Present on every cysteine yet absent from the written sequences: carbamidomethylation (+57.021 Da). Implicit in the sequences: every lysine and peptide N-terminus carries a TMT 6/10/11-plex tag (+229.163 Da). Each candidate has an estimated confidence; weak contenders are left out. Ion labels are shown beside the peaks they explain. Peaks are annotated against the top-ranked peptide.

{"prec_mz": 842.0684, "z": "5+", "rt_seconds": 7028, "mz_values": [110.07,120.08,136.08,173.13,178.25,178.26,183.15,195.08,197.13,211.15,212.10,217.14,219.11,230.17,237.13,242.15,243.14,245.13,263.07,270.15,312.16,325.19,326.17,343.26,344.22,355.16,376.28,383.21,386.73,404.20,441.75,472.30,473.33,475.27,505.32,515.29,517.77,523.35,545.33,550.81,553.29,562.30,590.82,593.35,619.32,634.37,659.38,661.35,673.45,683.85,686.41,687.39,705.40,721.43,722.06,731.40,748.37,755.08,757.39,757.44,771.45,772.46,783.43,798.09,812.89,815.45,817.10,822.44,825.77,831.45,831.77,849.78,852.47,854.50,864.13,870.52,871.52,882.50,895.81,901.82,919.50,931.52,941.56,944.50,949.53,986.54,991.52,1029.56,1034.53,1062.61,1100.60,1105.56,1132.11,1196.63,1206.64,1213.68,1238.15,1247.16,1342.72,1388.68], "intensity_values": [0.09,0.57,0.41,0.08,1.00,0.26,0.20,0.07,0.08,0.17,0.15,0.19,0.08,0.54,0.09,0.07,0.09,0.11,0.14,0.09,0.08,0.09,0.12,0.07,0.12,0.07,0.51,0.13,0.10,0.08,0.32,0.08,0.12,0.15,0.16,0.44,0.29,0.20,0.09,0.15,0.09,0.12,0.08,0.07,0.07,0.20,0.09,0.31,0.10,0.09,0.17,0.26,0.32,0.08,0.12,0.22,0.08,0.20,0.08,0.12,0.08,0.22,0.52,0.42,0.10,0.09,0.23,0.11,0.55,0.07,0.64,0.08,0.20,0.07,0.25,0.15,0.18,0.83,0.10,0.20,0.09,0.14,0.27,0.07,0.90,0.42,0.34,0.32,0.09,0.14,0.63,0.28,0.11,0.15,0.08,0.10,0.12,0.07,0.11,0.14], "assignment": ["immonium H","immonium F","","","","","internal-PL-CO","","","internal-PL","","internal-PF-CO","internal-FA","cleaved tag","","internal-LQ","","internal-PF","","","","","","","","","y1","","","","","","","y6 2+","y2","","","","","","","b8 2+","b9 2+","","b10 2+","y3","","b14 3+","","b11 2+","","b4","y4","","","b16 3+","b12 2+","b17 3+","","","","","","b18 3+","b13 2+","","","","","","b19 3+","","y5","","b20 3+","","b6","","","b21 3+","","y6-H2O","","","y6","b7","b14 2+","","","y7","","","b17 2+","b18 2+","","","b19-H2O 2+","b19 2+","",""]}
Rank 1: TLQDLADHGGEEEKPLAETPIIQTVLPFAEEK
Est. probability: 0.98
PTMs: only the fixed ones | Molecular formula: C180[13C]12H308N41[15N]3O60 | Cleavages seen: 23 of 31 | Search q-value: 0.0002 | Protein's organism: Desulfitobacterium hafniense | Precursor neutral mass: 4205.306 Da | Stretches of unproven order: T1-D4, L5-A6, P15-L16, I22-V25

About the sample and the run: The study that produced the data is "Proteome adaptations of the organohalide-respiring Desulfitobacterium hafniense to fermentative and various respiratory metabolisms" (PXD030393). Origin (species): Desulfitobacterium hafniense DCB-2. Conditions of this sample: strain: DCB-2; material: cells; extract: OFF-Gel peptide fraction; fraction: 01. Proteins were subjected to digestion with trypsin. The instrument was Orbitrap Fusion Lumos, and the fragmentation method was HCD.